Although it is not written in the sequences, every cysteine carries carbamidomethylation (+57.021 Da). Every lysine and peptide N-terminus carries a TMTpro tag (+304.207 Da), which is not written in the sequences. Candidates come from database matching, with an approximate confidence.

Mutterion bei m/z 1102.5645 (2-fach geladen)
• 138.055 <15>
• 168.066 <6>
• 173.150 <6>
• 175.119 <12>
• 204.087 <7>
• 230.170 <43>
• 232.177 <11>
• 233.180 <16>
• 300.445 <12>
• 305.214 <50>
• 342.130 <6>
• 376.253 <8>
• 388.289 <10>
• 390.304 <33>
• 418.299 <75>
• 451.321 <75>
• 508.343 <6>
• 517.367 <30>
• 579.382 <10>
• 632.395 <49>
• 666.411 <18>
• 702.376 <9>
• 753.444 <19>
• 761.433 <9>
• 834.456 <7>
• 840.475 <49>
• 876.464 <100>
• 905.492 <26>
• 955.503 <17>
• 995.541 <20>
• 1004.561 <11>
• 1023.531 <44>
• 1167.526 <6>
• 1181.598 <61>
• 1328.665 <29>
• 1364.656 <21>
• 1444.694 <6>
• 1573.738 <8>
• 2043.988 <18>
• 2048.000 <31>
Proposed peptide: LVDEDFPEDSSSQK
Conf.: high
Elemental formula: C83[13C]14H152N18[15N]4O35
Error: +0.1 ppm
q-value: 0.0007
Order not shown by the fragments: P7-E8
Labelled peaks: y1 at 451.321, y2 at 579.382, y3 at 666.411, y4 at 753.444, y5 at 840.475, y6 at 955.503, y8 at 1181.598, y9 at 1328.665, b1 at 418.299, b2 at 517.367, b3 at 632.395, b4 at 761.433, b5 at 876.464, b6 at 1023.531, b9 at 1364.656, a1 at 390.304, a6 at 995.541, int PED at 342.130, whole tag at 305.214

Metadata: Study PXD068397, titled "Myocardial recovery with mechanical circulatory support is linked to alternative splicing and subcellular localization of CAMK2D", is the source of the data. The biological material was derived from Homo sapiens. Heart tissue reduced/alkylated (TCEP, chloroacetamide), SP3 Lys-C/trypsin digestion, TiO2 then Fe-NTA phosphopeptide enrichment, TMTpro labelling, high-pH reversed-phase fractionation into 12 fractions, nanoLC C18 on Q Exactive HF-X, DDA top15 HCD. Proteolytic enzyme: trypsin. Run on Q Exactive HF-X. Processing: isotope clusters collapsed and converted to charge 1; other peaks left as measured.